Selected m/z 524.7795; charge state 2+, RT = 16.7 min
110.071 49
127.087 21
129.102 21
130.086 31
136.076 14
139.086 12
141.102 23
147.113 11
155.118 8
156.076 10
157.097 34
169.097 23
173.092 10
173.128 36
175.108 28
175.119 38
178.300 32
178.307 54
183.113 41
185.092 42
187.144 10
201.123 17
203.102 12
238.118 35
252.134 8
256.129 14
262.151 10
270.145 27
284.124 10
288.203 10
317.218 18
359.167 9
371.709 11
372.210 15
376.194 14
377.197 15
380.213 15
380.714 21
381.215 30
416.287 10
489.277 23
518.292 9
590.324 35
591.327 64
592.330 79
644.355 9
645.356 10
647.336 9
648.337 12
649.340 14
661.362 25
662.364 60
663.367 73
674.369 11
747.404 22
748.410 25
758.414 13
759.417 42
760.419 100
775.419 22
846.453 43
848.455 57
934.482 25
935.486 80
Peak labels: y1 147.11, y3 317.22, y4 416.29, y6 674.37, y7 775.42, y8 846.45, b2 203.10, y1-H2O 129.10, y1-NH3 130.09, b2-H2O 185.09, b3-H2O 256.13, a2 175.11
Proposed peptide: TTATEEVGLK
Probability: 90%
Next best: n/a
PTMs: none
Molecular formula: C44H77N11O18
Calculated monoisotopic mass: 1047.5448 Da
Precursor mass error: -0.3 ppm
Cleavages seen: 6 of 9
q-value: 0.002
Source protein: Basement membrane-specific heparan sulfate proteoglycan core protein (O3P69_003490, A0AAW0UMJ9)
Species: Scylla paramamosain
Neutral mass: 1047.544 Da
Cleavage: one end was not made by the enzyme
Stretches of unproven order: G8-L9

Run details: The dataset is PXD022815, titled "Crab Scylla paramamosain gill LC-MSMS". Sample origin: Scylla paramamosain. Protein digestion was performed with trypsin. Mass spectrometer Orbitrap Fusion Lumos, fragmentation HCD.